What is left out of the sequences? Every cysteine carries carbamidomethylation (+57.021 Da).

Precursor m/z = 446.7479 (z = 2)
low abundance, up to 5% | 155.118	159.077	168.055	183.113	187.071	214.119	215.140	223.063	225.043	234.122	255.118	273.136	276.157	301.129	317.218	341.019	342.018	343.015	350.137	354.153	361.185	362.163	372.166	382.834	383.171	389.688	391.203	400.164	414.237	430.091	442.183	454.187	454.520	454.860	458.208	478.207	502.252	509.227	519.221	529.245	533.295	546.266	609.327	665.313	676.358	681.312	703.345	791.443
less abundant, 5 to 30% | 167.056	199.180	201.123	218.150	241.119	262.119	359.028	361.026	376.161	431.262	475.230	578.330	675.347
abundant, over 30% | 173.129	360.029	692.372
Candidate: TVNFNVAK
Conf.: 99%
Other contenders: none in contention
Error: -0.2 ppm; Cleavages seen: 6 of 7; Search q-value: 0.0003; Source protein: ATP synthase gamma chain (atpG, O67829); Protein positions: 146-153; Protein's organism: Aquifex aeolicus; Observed mass: 891.481 Da; Residues whose order the peaks leave open: A7-K8
Fragment assignments:
173.13,a2
183.11,b2-H2O
201.12,b2
214.12,int VN
218.15,y2
234.12,int NF-CO
262.12,int NF
317.22,y3
361.19,int VNF
376.16,int NFN
414.24,y4-NH3
431.26,y4
475.23,int VNFN
578.33,y5
675.35,b6
692.37,y6
791.44,y7

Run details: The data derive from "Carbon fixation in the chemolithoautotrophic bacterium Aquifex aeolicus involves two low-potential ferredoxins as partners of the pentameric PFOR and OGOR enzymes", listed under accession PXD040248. The sample was sourced from Aquifex aeolicus. Conditions of this sample: strain: VF5; material: cells; medium: SME mineral medium with thiosulfate under H2/CO2; time: late exponential phase; extract: total protein extract (5% SDS), S-Trap digestion. Protease used: trypsin. Fragmentation by HCD; spectra measured on Q Exactive.